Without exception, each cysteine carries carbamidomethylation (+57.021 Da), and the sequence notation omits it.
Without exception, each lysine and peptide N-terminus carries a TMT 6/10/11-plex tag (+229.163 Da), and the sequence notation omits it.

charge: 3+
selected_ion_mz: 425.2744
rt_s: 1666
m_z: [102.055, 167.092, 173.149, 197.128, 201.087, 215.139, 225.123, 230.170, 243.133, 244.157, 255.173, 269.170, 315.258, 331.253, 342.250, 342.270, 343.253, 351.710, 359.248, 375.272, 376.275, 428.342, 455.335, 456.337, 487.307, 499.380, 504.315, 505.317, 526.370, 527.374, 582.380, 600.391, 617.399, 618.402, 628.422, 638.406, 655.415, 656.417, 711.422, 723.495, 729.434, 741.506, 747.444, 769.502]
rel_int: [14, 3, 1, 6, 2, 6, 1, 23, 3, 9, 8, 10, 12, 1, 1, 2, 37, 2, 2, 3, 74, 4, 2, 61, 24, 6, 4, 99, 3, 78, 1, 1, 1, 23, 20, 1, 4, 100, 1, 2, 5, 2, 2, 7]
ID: ILAELEK, 60%; or LLAEIEK, 30%; or LLAELEK, 5%
Identified fragments (first sequence): y1 376.28, y2 505.32, y3 618.40, y4 747.44, b1 343.25, b2 456.34, b3 527.37, b4 656.42, b5 769.50, y1-NH3 359.25, y2-H2O 487.31, y2-H2O^2 244.16, y3-H2O 600.39, y4-H2O 729.43, b4-H2O 638.41, a1 315.26, a2 428.34, a3 499.38, a4 628.42, a5 741.51, internal AE 201.09, internal EL-CO 215.14, internal EL-H2O 225.12, internal EL 243.13, imm E 102.06, intact tag 230.17

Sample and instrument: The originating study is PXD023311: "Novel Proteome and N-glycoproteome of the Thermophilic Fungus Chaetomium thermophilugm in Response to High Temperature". Organism: Thermochaetoides thermophila. Mycelium ground in liquid nitrogen, phenol extraction, trypsin digestion, TMT-10plex labelling, high-pH reversed-phase fractionation; HILIC glycopeptide enrichment with PNGase F deglycosylation; nanoLC-MS/MS data-dependent acquisition on Orbitrap. The sample: strain: CGMCC 3.17990; material: mycelium; medium: CCM medium; time: 3 days growth; temperature: 30, 50 and 55 °C mixed in one TMT set; fraction: 2. The digestion used trypsin. Precursors were fragmented using HCD; instrument: Q Exactive Plus.